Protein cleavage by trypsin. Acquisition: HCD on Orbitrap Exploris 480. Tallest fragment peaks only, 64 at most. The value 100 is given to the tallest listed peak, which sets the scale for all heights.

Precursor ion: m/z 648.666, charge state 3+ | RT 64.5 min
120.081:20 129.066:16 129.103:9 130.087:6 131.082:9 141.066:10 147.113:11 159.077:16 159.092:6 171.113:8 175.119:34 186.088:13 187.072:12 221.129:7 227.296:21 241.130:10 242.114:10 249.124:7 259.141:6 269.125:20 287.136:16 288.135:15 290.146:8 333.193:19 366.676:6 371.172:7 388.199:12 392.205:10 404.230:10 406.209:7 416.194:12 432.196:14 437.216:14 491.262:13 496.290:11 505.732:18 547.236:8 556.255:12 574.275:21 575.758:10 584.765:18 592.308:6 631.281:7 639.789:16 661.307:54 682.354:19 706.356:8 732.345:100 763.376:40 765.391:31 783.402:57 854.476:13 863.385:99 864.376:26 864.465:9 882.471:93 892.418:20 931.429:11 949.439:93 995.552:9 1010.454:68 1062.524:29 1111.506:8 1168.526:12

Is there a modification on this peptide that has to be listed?
No modification to report.

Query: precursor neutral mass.
1942.976 Da, from (m/z − 1.00728) × 3.

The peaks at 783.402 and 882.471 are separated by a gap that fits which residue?
A residue mass of 99.068, that of valine (V), matches the observed gap of 99.069.

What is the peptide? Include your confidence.
- KGPNVADTVIGEGNTSAWK (very strong)

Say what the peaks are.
{"y1-H2O": 129.10, "y1-NH3": 130.09, "y1": 147.11, "imm. W": 159.09, "internal GPN": 269.13, "y2": 333.19, "b8++": 392.21, "y3": 404.23, "y4": 491.26, "b5": 496.29, "y5": 592.31, "b7": 682.35, "y6": 706.36, "y7": 763.38, "b8-H2O": 765.39, "b8": 783.40, "a9": 854.48, "b9-H2O": 864.47, "b9": 882.47, "y8": 892.42, "y9-H2O": 931.43, "y9": 949.44, "b10": 995.55, "y10": 1062.52}

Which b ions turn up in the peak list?
b5, b7, b8, b9 and b10.

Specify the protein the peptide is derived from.
Protein transport protein SEC23 F (SEC23F, Q8VXX0), residues 438 to 456 (shared; other genes: 2).